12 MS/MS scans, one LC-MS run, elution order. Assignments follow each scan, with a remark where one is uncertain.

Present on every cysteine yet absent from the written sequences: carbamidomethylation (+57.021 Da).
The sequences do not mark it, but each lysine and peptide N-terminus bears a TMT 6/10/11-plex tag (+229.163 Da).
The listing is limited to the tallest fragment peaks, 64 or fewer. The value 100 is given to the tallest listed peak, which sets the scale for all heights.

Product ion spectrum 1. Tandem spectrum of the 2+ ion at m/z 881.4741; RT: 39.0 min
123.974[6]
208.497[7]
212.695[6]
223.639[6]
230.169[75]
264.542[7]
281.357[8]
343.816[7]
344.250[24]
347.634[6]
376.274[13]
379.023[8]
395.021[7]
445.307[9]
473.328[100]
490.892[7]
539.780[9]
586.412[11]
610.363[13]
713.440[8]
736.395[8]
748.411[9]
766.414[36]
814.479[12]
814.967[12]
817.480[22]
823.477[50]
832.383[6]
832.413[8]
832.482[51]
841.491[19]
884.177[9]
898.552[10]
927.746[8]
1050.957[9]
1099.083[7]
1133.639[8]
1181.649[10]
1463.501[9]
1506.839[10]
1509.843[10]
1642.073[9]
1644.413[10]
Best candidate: RSHSS(+79.97)PSQIPK [0.90] / RSHS(+79.97)SPSQIPK [0.10]
Modified residues: phosphorylation on S5
Mass error: -0.2 ppm
Intensity explained: 48%
Organism: Homo sapiens
Order not fixed by the main ion series: R1-H3, S4-S5, P6-Q8
Fragment ions for the first candidate:
ion	m/z
y1	376.274
y2	473.328
y3	586.412
y6	898.552
b3	610.363
b5-H3PO4	766.414
b8-H3PO4²⁺	539.780
a2	445.307
parent-H3PO4²⁺	832.482
intact tag	230.169

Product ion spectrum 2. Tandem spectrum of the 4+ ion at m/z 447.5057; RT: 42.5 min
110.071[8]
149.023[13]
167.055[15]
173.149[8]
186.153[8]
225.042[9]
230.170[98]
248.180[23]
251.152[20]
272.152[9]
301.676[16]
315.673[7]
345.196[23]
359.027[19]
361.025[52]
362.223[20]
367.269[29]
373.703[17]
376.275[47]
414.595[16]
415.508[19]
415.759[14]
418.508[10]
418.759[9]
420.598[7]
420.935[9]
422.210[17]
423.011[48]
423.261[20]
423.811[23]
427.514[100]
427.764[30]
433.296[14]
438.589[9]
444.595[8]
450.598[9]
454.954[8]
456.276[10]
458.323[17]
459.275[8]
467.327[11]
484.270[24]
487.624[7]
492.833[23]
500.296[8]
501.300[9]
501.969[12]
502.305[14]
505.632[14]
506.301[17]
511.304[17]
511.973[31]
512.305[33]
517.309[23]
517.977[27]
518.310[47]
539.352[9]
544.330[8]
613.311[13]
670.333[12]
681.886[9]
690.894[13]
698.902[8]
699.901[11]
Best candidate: DREGSS(+79.97)LKK [0.50] / DREGS(+79.97)SLKK [0.45]
Organism: Homo sapiens
Fragment ions for the first candidate:
ion	m/z
y1	376.275
y2²⁺	367.269
y3²⁺	423.811
b1	345.196
b2	501.300
b2²⁺	251.152
b3²⁺	315.673
y4-H3PO4²⁺	458.323
b2-NH3	484.270
b3-NH3	613.311
b4-NH3	670.333
b6-H3PO4²⁺	422.210
parent-H3PO4⁴⁺	423.011
intact tag	230.170
parent-H3PO4⁴⁺ 13C	423.261

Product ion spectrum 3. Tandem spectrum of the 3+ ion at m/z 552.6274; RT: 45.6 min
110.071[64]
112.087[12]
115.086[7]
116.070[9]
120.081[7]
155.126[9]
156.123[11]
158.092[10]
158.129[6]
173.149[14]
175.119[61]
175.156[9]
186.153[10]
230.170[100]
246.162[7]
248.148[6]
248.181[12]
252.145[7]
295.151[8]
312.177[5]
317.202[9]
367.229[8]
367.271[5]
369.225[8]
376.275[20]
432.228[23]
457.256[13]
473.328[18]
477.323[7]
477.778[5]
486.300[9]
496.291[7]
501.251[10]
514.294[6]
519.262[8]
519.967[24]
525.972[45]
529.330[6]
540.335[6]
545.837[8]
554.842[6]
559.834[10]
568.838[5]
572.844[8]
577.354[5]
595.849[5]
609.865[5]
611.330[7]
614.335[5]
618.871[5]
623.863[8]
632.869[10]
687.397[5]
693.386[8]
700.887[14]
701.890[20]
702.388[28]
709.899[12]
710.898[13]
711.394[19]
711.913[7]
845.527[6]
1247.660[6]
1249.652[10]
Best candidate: SDS(+79.97)IKFQHR [0.98]
Modified residues: phosphorylation on S3
Mass error: +0.3 ppm
Intensity explained: 44%
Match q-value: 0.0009
Organism: Homo sapiens
Order not fixed by the main ion series: I4-Q7
Fragment ions:
ion	m/z
y1	175.119
y2	312.177
y6²⁺	529.330
b1	317.202
b2	432.228
y1-NH3	158.092
y2-NH3	295.151
b3-H3PO4	501.251
b4-H3PO4	614.335
b5-H3PO4²⁺	486.300
b6-H3PO4²⁺	559.834
b7-H3PO4²⁺	623.863
parent-H3PO4³⁺	519.967
immonium H	110.071
immonium R-NH3	112.087
immonium F	120.081
intact tag	230.170

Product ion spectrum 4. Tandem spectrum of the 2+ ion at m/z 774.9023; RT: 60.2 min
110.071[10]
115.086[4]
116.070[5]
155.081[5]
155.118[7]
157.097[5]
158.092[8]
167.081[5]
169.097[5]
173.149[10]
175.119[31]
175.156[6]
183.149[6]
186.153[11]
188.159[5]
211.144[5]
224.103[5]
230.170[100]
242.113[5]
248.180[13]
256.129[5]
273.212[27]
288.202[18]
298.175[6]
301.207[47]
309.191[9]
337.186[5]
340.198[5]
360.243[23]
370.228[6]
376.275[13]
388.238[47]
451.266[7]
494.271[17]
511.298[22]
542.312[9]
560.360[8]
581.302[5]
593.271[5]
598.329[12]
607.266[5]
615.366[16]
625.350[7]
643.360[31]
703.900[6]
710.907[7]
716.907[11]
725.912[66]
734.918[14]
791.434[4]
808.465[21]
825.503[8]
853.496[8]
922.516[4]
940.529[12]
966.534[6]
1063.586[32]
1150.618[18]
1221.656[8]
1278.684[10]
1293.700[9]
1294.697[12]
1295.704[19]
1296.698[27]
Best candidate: ASPGTPLSPGS(+79.97)LR [0.98]
Modified residues: phosphorylation on S11
Mass error: -0.7 ppm
Intensity explained: 68%
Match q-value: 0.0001
Organism: Homo sapiens
Order not fixed by the main ion series: P3-G4, P6-L7, P9-S11
Fragment ions:
ion	m/z
y1	175.119
y2	288.202
b1	301.207
b2	388.238
b4	542.312
b5	643.360
b7	853.496
b8	940.529
y1-NH3	158.092
y5-H3PO4	511.298
y6-H3PO4	598.329
y8-H3PO4	808.465
y10-H3PO4	966.534
y11-H3PO4	1063.586
y12-H3PO4	1150.618
b2-H2O	370.228
b5-H2O	625.350
b8-H2O	922.516
a1	273.212
a2	360.243
a5	615.366
a7	825.503
parent-H3PO4²⁺	725.912
internal PG	155.081
internal PL-CO	183.149
internal PL	211.144
internal SPG-H2O	224.103
internal SPG	242.113
internal PGT	256.129
internal PLS	298.175
intact tag	230.170

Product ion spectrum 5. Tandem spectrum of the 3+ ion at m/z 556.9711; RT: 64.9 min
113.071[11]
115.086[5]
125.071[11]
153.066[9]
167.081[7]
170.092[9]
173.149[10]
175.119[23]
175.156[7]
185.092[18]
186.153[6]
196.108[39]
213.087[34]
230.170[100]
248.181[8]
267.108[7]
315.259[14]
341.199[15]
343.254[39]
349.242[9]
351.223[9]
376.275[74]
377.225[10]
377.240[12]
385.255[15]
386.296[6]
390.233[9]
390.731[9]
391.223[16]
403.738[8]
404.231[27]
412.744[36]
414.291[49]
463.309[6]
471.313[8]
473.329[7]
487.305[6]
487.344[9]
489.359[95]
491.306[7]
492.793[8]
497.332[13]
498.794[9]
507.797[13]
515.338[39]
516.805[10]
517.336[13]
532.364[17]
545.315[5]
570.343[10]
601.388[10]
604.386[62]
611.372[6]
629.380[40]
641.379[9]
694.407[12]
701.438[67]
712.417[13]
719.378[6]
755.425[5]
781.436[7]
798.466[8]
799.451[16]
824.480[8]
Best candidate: LATNT(+79.97)SAPDLK [0.55] / LATNTS(+79.97)APDLK [0.45]
Organism: Homo sapiens
Fragment ions for the first candidate:
ion	m/z
y1	376.275
y2	489.359
y3	604.386
y4	701.438
y4²⁺	351.223
b1	343.254
b2	414.291
b3	515.338
b4	629.380
b3-H2O	497.332
b4-H2O	611.372
b5-H3PO4	712.417
b6-H3PO4	799.451
a1	315.259
a2	386.296
a3	487.344
a4	601.388
internal PD-CO	185.092
internal PD	213.087
intact tag	230.170

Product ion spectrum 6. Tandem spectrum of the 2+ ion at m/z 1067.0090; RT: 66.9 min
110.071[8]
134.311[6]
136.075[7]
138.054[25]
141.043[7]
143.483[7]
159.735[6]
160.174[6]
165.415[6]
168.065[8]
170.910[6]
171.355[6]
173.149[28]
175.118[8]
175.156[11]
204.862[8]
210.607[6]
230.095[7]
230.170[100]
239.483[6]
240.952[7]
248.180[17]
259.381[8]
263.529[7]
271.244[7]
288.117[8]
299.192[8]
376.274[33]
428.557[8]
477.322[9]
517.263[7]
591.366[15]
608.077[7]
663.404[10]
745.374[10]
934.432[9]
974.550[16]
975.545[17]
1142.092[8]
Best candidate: S(+79.97)MSLDMGQPSQANTK [0.75] / SMS(+79.97)LDMGQPSQANTK [0.15]
Organism: Homo sapiens
Fragment ions for the first candidate:
ion	m/z
y1	376.274
y2	477.322
y3	591.366
y7	974.550
b3-H3PO4	517.263
b5-H3PO4	745.374
intact tag	230.170

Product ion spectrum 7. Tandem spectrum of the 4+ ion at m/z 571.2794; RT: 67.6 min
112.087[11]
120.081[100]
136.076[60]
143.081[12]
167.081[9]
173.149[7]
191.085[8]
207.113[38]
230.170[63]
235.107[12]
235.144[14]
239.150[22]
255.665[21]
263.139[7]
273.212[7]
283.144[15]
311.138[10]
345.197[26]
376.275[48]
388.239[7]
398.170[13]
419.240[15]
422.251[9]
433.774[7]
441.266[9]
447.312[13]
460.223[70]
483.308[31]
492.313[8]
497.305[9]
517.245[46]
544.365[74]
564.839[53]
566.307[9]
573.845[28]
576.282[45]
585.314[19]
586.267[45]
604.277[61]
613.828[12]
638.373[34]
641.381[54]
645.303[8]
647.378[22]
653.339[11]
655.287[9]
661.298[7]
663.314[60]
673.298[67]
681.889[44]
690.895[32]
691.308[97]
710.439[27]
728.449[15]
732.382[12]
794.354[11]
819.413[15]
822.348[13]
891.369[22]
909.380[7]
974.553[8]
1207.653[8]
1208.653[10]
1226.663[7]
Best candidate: DDGSSMSFYVRPS(+79.97)PAK [0.98]
Modified residues: phosphorylation on S13
Mass error: +1.3 ppm
Intensity explained: 76%
Organism: Homo sapiens
Order not fixed by the main ion series: Y9-S13
Fragment ions:
ion	m/z
y1	376.275
y2	447.312
y3	544.365
y8²⁺	613.828
b1	345.197
b2	460.223
b3	517.245
b4	604.277
b5	691.308
b6	822.348
b7	909.380
y5-H3PO4	710.439
y6-H3PO4²⁺	433.774
y7-H3PO4²⁺	483.308
y8-H3PO4²⁺	564.839
y9-H3PO4²⁺	638.373
y10-H3PO4²⁺	681.889
b4-H2O	586.267
b5-H2O	673.298
b7-H2O	891.369
a4	576.282
a5	663.314
a6	794.354
internal SF-CO	207.113
internal SF	235.107
internal YV-CO	235.144
internal YV	263.139
internal FY-CO	283.144
internal FY	311.138
internal SFY	398.170
internal YVR	419.240
internal FYVR	566.307
immonium R-NH3	112.087
immonium F	120.081
immonium Y	136.076
intact tag	230.170

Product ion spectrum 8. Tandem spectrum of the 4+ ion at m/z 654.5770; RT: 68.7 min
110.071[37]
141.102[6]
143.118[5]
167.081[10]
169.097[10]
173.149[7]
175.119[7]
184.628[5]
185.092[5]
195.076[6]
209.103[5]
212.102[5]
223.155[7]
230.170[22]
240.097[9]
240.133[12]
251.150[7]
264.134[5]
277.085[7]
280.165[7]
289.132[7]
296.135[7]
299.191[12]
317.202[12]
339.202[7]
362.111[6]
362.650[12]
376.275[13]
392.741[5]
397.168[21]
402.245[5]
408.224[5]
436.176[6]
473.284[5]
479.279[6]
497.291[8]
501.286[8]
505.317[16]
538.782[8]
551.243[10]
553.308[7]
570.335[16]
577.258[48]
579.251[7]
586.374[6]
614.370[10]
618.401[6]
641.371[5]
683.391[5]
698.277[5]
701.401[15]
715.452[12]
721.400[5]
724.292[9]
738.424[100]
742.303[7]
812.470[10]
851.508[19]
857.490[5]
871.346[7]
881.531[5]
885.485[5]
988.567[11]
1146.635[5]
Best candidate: S(+79.97)PTM(+15.99)EQAVQTASAHLPAPAAVGR [0.95]
Modified residues: phosphorylation on S1 and oxidation on M4
Mass error: +0.4 ppm
Intensity explained: 60%
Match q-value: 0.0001
Organism: Homo sapiens
Order not fixed by the main ion series: P2-M4, Q6-A11, S12-A13, A20-G22
Fragment ions:
ion	m/z
y1	175.119
y4	402.245
y5	473.284
y6	570.335
y7	641.371
y8	738.424
y9	851.508
y10	988.567
y12	1146.635
b1	397.168
b4	742.303
b5	871.346
y6-NH3	553.308
y8-NH3	721.400
b3-H3PO4	497.291
b3-H2O	577.258
b4-H2O	724.292
internal PA-CO	141.102
internal PA	169.097
internal AH	209.103
internal HL-CO	223.155
internal APA	240.133
internal HL	251.150
internal M(+15.99)E	277.085
internal SAH	296.135
internal PAAV	339.202
internal PAPAA	408.224
immonium H	110.071
intact tag	230.170

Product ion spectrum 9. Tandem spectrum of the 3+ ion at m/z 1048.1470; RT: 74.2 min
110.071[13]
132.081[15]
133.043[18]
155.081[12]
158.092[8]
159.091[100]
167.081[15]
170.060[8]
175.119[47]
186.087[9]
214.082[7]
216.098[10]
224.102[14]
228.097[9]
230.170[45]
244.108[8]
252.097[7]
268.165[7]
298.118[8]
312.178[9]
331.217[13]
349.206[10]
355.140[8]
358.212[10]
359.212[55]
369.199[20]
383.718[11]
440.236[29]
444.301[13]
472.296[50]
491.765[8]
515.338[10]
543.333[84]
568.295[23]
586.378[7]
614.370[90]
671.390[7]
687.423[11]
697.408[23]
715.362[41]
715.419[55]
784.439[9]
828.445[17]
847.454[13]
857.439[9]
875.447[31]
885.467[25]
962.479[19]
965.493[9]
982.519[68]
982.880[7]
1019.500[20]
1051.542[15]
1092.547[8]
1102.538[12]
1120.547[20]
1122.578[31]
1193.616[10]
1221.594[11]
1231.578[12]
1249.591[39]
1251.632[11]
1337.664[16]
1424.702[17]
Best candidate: EIAATCSGTEWGQSSGAAS(+79.97)PGLFQAGHR [0.99]
Modified residues: phosphorylation on S19
Mass error: +0.4 ppm
Intensity explained: 89%
Organism: Homo sapiens
Order not fixed by the main ion series: W11-S19
Fragment ions:
ion	m/z
y1	175.119
y2	312.178
y3	369.199
y4	440.236
y5	568.295
y6	715.362
y7	828.445
y8	885.467
y9	982.519
y9²⁺	491.765
b1	359.212
b2	472.296
b3	543.333
b4	614.370
b5	715.419
b6	875.447
b7	962.479
b8	1019.500
b9	1120.547
b10	1249.591
y1-NH3	158.092
y9-NH3	965.493
y10-H3PO4	1051.542
y11-H3PO4	1122.578
y12-H3PO4	1193.616
y14-H3PO4	1337.664
y15-H3PO4	1424.702
b5-H2O	697.408
b6-H2O	857.439
b9-H2O	1102.538
b10-H2O	1231.578
a1	331.217
a2	444.301
a3	515.338
a4	586.378
a5	687.423
a6	847.454
a9	1092.547
a10	1221.594
internal PG	155.081
internal GQ	186.087
internal QS	216.098
internal WG	244.108
internal PGL	268.165
immonium H	110.071
immonium C(cam)	133.043
immonium W	159.091
intact tag	230.170

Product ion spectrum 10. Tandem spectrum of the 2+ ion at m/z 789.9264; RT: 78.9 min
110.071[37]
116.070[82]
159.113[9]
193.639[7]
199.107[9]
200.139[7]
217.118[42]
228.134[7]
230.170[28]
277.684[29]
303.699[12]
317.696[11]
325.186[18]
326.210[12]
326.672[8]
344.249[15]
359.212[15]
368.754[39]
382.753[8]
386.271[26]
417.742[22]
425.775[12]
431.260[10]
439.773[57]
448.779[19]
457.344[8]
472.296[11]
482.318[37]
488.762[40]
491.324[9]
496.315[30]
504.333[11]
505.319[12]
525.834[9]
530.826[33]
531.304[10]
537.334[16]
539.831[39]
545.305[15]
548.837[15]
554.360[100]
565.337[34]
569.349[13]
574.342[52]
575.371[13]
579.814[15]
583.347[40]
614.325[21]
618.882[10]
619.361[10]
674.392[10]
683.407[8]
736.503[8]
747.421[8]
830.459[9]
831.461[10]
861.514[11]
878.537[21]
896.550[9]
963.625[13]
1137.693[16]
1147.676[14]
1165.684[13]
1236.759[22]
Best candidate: RVS(+79.97)PLNLSSVTP [0.99]
Modified residues: phosphorylation on S3
Mass error: +0.1 ppm
Intensity explained: 47%
Organism: Homo sapiens
Order not fixed by the main ion series: V2-P4, L5-N6, S8-V10
Fragment ions:
ion	m/z
y1	116.070
y2	217.118
y8	830.459
b1	386.271
b6²⁺	488.762
b7²⁺	545.305
y2-H2O	199.107
b3-H3PO4	554.360
b6-H3PO4	878.537
b6-H3PO4²⁺	439.773
b7-H3PO4²⁺	496.315
b8-H3PO4²⁺	539.831
b8-H2O²⁺	579.814
b9-H3PO4	1165.684
b9-H3PO4²⁺	583.347
b11-H3PO4²⁺	683.407
a2	457.344
internal LN-CO	200.139
internal LN	228.134
internal PLN	325.186
intact tag	230.170
y8 13C	831.461

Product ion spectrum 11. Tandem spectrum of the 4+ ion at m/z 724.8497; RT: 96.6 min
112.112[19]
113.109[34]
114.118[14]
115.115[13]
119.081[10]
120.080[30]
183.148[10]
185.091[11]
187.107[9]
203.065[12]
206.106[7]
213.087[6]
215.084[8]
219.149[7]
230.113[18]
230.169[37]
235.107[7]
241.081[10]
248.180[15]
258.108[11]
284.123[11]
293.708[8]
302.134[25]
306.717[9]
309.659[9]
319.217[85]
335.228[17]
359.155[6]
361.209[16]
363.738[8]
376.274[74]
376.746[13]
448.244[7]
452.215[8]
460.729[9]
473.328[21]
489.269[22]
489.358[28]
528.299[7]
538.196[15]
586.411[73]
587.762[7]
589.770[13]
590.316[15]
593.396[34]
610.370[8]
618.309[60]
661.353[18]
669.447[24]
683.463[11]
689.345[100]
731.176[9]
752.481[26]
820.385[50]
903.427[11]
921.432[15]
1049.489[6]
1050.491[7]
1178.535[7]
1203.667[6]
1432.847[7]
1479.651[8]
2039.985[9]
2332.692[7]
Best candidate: MQEAMTQEVSDVFSDTTT(+79.97)PIK [0.98]
Modified residues: phosphorylation on T18
Mass error: +0.3 ppm
Intensity explained: 60%
Organism: Homo sapiens
Order not fixed by the main ion series: V9-D11, V12-T18
Fragment ions:
ion	m/z
y1	376.274
y2	489.358
y3	586.411
y3²⁺	293.708
b1	361.209
b2	489.269
b3	618.309
b4	689.345
b5	820.385
b6	921.432
b7	1049.489
b8	1178.535
b11	1479.651
y4-H3PO4	669.447
y4-H3PO4²⁺	335.228
b6-H2O	903.427
a3	590.316
a4	661.353
internal VS	187.107
internal SD	203.065
internal TQ	230.113
internal FS	235.107
internal QE	258.108
internal VSD-H2O	284.123
internal VSD	302.134
internal TQE	359.155
immonium F	120.080
intact tag	230.169
b7 13C	1050.491

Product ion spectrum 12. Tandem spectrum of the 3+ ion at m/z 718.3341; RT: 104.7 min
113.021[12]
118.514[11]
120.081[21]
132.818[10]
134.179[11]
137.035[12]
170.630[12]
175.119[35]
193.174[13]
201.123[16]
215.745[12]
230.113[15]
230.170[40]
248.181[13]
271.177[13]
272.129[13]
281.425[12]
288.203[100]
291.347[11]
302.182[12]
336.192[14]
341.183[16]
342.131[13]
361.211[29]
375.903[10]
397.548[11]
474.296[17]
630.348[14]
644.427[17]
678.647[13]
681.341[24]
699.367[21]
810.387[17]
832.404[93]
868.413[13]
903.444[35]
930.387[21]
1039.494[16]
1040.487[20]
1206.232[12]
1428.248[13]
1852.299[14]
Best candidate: MLSS(+79.97)SDAITQEFMDLR [0.40] / MLS(+79.97)SSDAITQEFMDLR [0.40] / MLSSS(+79.97)DAITQEFMDLR [0.15]
Organism: Homo sapiens
Fragment ions for the first candidate:
ion	m/z
y1	175.119
y2	288.203
y5	681.341
y6	810.387
y8	1039.494
b1	361.211
b2	474.296
b6	930.387
y2-NH3	271.177
b4-H3PO4	630.348
b6-H3PO4	832.404
b7-H3PO4	903.444
internal LS	201.123
internal TQ	230.113
immonium F	120.081
intact tag	230.170

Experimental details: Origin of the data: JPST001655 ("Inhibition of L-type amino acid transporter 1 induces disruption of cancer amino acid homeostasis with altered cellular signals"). Organism(s): Homo sapiens. Experimental condition: material: biliary tract cancer cells; strain: KKU-100; time: 15 min; extract: Fe(III)-IMAC phosphopeptide enrichment. Protease: trypsin. Acquired on Q Exactive.